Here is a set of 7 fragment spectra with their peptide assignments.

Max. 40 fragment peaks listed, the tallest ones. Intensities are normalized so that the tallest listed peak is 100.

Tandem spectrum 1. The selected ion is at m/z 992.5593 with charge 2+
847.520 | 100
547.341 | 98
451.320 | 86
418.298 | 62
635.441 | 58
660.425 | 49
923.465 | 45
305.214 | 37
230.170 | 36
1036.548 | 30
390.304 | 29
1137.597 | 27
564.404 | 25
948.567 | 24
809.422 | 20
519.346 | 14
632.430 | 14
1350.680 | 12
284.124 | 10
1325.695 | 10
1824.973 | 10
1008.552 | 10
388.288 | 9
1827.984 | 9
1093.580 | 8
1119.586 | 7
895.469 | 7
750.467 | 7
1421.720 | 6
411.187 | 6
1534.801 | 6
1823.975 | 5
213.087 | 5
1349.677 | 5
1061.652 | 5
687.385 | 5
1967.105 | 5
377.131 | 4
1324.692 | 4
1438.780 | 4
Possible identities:
* [+304.2071]-LEIC[+45.9877]NLTPDALK[+304.2071] - 0.90
Neutral mass: 1983.104 Da
Fragment assignments: 451.320 y1, 564.404 y2, 635.441 y3, 750.467 y4, 847.520 y5, 948.567 y6, 1061.652 y7, 1324.692 y9, 418.298 b1, 547.341 b2, 660.425 b3, 809.422 b4, 923.465 b5, 1036.548 b6, 1137.597 b7, 1349.677 b9, 1119.586 b7-H2O, 390.304 a1, 519.346 a2, 632.430 a3, 895.469 a5, 1008.552 a6, 213.087 PD internal, 284.124 PDA internal, 377.131 IC[+45.9877]N internal, 305.214 cleaved tag

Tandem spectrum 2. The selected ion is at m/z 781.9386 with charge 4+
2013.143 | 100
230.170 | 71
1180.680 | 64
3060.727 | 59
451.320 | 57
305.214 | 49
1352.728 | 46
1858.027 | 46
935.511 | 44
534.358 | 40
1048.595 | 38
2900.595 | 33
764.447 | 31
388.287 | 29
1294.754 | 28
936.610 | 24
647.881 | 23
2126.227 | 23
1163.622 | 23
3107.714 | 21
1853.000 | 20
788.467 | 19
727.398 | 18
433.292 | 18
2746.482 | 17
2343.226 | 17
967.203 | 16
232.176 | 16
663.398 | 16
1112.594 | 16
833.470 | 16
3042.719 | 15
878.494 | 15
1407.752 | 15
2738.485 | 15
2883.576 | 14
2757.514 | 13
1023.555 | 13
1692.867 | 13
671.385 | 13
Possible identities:
* [TMTpro]-K[TMTpro]GAAEDGDK[TMTpro]LDIGNTEM[Oxidation]K[TMTpro] - 0.90
Mass error: +0.8 ppm; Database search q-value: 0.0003; Neutral mass: 3123.725 Da
Fragment assignments: 451.320 y1, 727.398 y3, 1112.594 y7, 433.292 b3++, 936.610 b4, 1180.680 b6, 1352.728 b8, 2013.143 b11, 2126.227 b12, 534.358 y2-CH4SO, 663.398 y3-CH4SO, 764.447 y4-CH4SO, 1048.595 y7-CH4SO, 1163.622 y8-CH4SO, 878.494 y10-NH3++, 935.511 y11-H2O++, 305.214 cleaved tag

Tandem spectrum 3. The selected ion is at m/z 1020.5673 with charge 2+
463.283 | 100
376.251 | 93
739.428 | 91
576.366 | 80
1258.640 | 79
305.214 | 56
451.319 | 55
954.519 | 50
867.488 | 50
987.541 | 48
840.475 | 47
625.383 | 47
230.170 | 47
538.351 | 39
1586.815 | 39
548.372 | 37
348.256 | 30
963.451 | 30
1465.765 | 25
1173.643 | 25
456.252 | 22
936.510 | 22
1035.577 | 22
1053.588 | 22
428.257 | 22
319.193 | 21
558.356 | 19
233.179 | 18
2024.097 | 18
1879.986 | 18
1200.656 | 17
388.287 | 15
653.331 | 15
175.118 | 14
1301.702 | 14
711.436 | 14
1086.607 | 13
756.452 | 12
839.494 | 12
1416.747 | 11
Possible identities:
* [TMTpro]-ASIYQSVFTNSSK[TMTpro] - 0.99
Mass error: +0.8 ppm; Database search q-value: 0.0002; Neutral mass: 2039.120 Da
Fragment assignments: 451.319 y1, 538.351 y2, 625.383 y3, 840.475 y5, 987.541 y6, 1086.607 y7, 1173.643 y8, 376.251 b1, 463.283 b2, 576.366 b3, 739.428 b4, 867.488 b5, 954.519 b6, 1053.588 b7, 1200.656 b8, 1301.702 b9, 558.356 b3-H2O, 936.510 b6-H2O, 1035.577 b7-H2O, 348.256 a1, 548.372 a3, 711.436 a4, 839.494 a5, 305.214 cleaved tag

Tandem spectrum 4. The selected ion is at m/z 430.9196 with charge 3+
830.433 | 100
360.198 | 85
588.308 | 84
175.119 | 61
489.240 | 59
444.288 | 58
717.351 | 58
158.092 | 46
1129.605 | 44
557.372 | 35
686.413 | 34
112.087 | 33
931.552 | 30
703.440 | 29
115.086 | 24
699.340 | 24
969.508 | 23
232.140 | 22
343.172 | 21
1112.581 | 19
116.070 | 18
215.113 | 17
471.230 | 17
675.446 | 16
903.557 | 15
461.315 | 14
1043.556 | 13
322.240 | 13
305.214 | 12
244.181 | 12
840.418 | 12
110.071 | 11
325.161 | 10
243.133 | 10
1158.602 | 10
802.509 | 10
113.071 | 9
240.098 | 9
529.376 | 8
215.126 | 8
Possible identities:
* [TMTpro]-RLEVEQGR - 0.99
Mass error: -0.5 ppm; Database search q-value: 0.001; Neutral mass: 1289.737 Da
Fragment assignments: 175.119 y1, 232.140 y2, 360.198 y3, 489.240 y4, 588.308 y5, 717.351 y6, 830.433 y7, 461.315 b1, 703.440 b3, 802.509 b4, 931.552 b5, 158.092 y1-NH3, 215.113 y2-NH3, 343.172 y3-NH3, 471.230 y4-H2O, 699.340 y6-H2O, 557.372 b2-NH3, 686.413 b3-NH3, 675.446 a3, 903.557 a5, 243.133 LE internal, 112.087 immonium R-NH3, 305.214 cleaved tag

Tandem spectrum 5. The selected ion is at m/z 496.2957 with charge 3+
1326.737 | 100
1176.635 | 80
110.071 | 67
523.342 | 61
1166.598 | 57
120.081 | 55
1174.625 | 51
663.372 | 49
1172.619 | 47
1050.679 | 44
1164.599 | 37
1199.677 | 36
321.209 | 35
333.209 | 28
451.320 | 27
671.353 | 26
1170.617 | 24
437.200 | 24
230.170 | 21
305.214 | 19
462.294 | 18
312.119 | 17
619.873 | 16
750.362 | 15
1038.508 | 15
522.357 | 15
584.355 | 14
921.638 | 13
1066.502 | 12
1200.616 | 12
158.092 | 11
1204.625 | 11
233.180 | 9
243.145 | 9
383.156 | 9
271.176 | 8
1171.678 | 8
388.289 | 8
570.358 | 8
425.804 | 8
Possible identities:
* [+304.2071]-K[+304.2071]LAEC[+45.9877]IR - 0.90
Neutral mass: 1485.865 Da
Fragment assignments: 437.200 y3, 750.362 y6, 425.804 b2++, 921.638 b3, 1050.679 b4, 1199.677 b5, 158.092 y1-NH3, 271.176 y2-NH3, 1171.678 a5, 305.214 cleaved tag

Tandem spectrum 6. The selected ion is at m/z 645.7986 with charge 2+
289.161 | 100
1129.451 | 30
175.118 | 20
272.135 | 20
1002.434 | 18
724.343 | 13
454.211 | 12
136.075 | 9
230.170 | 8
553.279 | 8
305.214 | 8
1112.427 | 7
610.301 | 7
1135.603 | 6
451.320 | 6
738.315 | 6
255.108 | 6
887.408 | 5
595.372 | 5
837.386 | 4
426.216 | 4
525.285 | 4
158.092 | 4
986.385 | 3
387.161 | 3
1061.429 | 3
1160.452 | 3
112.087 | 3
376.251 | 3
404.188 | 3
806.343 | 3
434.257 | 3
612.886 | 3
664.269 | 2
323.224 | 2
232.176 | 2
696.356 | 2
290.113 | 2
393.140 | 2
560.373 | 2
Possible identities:
* [+304.2071]-C[+45.9877]VGNYDNR - 0.90
Neutral mass: 1289.583 Da
Fragment assignments: 175.118 y1, 289.161 y2, 404.188 y3, 738.315 y6, 837.386 y7, 454.211 b1, 553.279 b2, 610.301 b3, 724.343 b4, 887.408 b5, 1002.434 b6, 158.092 y1-NH3, 272.135 y2-NH3, 387.161 y3-NH3, 664.269 y5-NH3, 426.216 a1, 525.285 a2, 393.140 NYD internal, 112.087 immonium R-NH3, 136.075 immonium Y, 305.214 cleaved tag

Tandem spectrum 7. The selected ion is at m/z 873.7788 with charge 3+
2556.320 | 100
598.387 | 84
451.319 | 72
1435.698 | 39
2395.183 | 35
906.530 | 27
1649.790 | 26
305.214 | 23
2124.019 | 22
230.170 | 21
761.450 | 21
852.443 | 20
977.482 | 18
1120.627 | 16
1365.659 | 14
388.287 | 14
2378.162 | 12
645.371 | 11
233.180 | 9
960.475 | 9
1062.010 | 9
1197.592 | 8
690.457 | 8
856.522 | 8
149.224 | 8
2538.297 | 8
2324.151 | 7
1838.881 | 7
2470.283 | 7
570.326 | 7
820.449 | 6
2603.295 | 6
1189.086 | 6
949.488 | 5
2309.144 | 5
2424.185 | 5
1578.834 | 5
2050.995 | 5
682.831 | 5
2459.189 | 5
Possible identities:
* [TMTpro]-EREEEPVFDVDSEM[Oxidation]RK[TMTpro] - 0.90
Mass error: +0.1 ppm; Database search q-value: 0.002; Neutral mass: 2618.315 Da
Fragment assignments: 451.319 y1, 977.482 b5, 1435.698 b9, 1649.790 b11, 690.457 y3-CH4SO, 906.530 y5-CH4SO, 1120.627 y7-CH4SO, 960.475 b5-NH3, 949.488 a5, 852.443 parent-CH4SO+++, 305.214 cleaved tag

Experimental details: Taxon: Mus musculus. The proteins had been digested by trypsin. Which instrument? Orbitrap Fusion Lumos.